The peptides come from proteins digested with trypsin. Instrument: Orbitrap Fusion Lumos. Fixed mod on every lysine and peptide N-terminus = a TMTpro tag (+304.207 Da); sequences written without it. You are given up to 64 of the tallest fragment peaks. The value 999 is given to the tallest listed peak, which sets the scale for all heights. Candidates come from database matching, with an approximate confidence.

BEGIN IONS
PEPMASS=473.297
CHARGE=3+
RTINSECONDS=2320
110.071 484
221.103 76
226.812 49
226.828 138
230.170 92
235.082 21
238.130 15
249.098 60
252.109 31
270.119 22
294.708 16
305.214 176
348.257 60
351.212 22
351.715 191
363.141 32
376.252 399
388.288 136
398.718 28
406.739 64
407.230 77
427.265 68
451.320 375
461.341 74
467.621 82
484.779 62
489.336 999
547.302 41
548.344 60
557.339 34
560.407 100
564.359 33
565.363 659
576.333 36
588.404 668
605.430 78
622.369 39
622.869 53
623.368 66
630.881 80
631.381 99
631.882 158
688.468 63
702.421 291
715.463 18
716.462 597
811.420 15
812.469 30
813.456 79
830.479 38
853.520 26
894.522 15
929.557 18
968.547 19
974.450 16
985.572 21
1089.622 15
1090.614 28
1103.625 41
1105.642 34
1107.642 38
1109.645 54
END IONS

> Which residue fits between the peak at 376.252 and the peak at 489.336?
Peak-to-peak difference 113.084; matches leucine or isoleucine (L/I), residue mass 113.084.

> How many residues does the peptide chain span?
Residues: 7.

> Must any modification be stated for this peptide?
No modifications to list.

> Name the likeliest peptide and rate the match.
{"ALVQHNK": "high"}

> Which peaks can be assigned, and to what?
110.071 (imm. H) | 252.109 (internal HN) | 305.214 (intact tag) | 348.257 (a1) | 351.715 (y3^2+) | 376.252 (b1) | 407.230 (y4-NH3^2+) | 427.265 (b5^2+) | 451.320 (y1) | 461.341 (a2) | 467.621 (p-NH3^3+) | 489.336 (b2) | 560.407 (a3) | 565.363 (y2) | 588.404 (b3) | 688.468 (a4) | 702.421 (y3) | 716.462 (b4) | 812.469 (y4-H2O) | 813.456 (y4-NH3) | 830.479 (y4) | 853.520 (b5) | 929.557 (y5)

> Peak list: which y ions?
y1, y2, y3, y4 and y5.

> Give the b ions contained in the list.
b1, b2, b3, b4 and b5.

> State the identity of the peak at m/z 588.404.
It is b3 at m/z 588.404: the first 3 residues (ALV), charge 1+.

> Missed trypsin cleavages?
Count: 0.